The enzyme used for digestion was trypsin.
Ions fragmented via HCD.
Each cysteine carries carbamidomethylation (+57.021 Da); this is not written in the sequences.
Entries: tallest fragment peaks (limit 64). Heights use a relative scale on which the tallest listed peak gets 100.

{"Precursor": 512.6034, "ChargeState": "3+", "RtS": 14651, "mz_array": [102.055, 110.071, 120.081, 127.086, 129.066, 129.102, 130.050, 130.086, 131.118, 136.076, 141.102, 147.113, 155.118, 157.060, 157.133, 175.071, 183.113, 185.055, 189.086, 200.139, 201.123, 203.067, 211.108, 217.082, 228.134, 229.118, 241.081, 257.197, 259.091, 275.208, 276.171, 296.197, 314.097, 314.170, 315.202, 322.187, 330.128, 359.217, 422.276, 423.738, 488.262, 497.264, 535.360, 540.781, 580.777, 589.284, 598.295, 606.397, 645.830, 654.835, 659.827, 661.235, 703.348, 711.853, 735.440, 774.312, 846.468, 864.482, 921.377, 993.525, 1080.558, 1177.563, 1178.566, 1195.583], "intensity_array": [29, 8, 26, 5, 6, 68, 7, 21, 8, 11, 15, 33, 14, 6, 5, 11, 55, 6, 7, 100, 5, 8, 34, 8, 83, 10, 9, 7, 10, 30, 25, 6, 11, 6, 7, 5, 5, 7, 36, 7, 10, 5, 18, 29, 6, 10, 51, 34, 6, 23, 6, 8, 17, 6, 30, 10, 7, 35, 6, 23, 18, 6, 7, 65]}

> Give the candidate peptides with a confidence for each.
INLN(+0.98)SEEEALFKK
Probability correct: 0.99
Close rivals: nothing close

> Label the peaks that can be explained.
147.113 -> y1, 275.208 -> y2, 422.276 -> y3, 535.360 -> y4, 606.397 -> y5, 735.440 -> y6, 864.482 -> y7, 993.525 -> y8, 497.264 -> y8^2, 1080.558 -> y9, 540.781 -> y9^2, 1195.583 -> y10, 598.295 -> y10^2, 654.835 -> y11^2, 711.853 -> y12^2, 228.134 -> b2, 129.102 -> y1-H2O, 130.086 -> y1-NH3, 257.197 -> y2-H2O, 359.217 -> y6-H2O^2, 846.468 -> y7-H2O, 423.738 -> y7-H2O^2, 488.262 -> y8-H2O^2, 1177.563 -> y10-H2O, 1178.566 -> y10-NH3, 589.284 -> y10-H2O^2, 645.830 -> y11-H2O^2, 703.348 -> y12-NH3^2, 211.108 -> b2-NH3, 200.139 -> a2, 175.071 -> int. N(+0.98)S-CO, 185.055 -> int. N(+0.98)S-H2O, 189.086 -> int. SE-CO, 201.123 -> int. LN(+0.98)-CO, 203.067 -> int. N(+0.98)S, 217.082 -> int. SE, 229.118 -> int. LN(+0.98), 241.081 -> int. EE-H2O, 259.091 -> int. EE, 276.171 -> int. FK, 314.170 -> int. EAL, 330.128 -> int. EEA, 102.055 -> E immonium, 120.081 -> F immonium